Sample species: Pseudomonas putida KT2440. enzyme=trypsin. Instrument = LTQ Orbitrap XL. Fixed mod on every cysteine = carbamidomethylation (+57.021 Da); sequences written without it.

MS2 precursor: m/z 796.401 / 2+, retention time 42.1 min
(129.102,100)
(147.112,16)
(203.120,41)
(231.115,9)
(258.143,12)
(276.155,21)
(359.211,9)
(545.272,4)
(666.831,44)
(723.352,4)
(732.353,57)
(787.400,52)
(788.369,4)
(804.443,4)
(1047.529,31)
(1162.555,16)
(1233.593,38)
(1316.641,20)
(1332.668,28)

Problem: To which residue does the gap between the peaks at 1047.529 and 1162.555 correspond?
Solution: The distance between the peaks is 115.026, which fits the residue mass of aspartate (D), 115.027.

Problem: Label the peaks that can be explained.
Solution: y1-H2O (129.102); y1 (147.112); internal-MV-CO (203.120); internal-MV (231.115); y2-H2O (258.143); y2 (276.155); b3 (359.211); b5 (545.272); y13++ (666.831); b14++ (723.352); y14++ (732.353); p-H2O++ (787.400); y7 (804.443); y10 (1047.529); y11 (1162.555); y12 (1233.593); b13 (1316.641); y13 (1332.668)

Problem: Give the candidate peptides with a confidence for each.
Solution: {"KMVADAGDKVTAEEK": "very high"}

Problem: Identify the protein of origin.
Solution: Chaperone protein DnaK (dnaK, Q88DU2), residues 548 to 562.

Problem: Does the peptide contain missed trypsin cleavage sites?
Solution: 2; cleavage was missed after K1 and K9.

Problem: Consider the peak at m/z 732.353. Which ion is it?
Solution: The ion at m/z 732.353 is y14++, corresponding to the last 14 residues (MVADAGDKVTAEEK), charge 2+.

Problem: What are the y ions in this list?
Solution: y1, y2, y7, y10, y11, y12, y13 and y14.